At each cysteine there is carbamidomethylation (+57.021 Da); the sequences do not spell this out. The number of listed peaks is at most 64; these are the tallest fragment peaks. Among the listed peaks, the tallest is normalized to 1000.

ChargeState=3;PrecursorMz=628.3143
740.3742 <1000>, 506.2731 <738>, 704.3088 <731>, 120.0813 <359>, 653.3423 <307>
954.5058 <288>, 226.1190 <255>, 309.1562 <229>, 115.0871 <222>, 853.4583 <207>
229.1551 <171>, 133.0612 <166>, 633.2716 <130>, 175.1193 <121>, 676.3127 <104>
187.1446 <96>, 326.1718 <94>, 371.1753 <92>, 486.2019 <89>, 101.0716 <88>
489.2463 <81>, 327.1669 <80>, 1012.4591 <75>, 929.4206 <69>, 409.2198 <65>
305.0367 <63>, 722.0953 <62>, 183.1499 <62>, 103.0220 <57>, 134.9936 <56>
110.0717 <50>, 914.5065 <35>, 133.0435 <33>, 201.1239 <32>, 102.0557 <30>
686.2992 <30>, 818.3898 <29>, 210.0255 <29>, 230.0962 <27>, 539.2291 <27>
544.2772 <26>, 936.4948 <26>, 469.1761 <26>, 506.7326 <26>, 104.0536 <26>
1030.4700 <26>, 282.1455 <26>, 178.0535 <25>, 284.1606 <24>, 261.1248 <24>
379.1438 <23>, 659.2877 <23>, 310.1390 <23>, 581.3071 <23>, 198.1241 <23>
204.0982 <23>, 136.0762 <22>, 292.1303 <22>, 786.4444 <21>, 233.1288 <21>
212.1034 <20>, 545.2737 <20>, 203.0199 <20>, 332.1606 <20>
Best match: CPLDFAPQTLSFPYAR (prob. 99%)
PTMs: only the fixed ones | Molecular formula: C87H127N21O24S | Intensity explained: 79% | Cleavages seen: 11 of 15 | Protein: Uncharacterized protein C15orf39 (C15orf39, Q6ZRI6) | Taxon: Homo sapiens | Neutral mass: 1881.921 Da
Identified fragments: [(175.1193, "y1 +R"), (409.2198, "y3 +YA"), (506.2731, "y4 +P"), (653.3423, "y5 +F"), (740.3742, "y6 +S"), (853.4583, "y7 +L"), (954.5058, "y8 +T"), (371.1753, "b3 +CPL"), (486.2019, "b4 +D"), (633.2716, "b5 +F"), (704.3088, "b6 +A"), (929.4206, "b8 +PQ"), (1030.4700, "b9 +T"), (489.2463, "y4-NH3"), (936.4948, "y8-H2O"), (581.3071, "y10-H2O++"), (686.2992, "b6-H2O"), (1012.4591, "b9-H2O"), (133.0435, "a1"), (230.0962, "a2"), (676.3127, "a6"), (198.1241, "internal-PQ-CO"), (201.1239, "internal-LS"), (226.1190, "internal-PQ"), (233.1288, "internal-PY-CO"), (261.1248, "internal-PY"), (309.1562, "internal-PQT-H2O"), (326.1718, "internal-PLD"), (327.1669, "internal-PQT"), (332.1606, "internal-SFP"), (544.2772, "internal-PLDFA"), (101.0716, "imm(Q)"), (120.0813, "imm(F)"), (136.0762, "imm(Y)")]

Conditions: Source organism: Homo sapiens. Conditions of this sample: strain: U2OS; material: cells; method: Q Exactive HF; fraction: F3. Digestion of the proteins employed trypsin. Peptides were fragmented with HCD.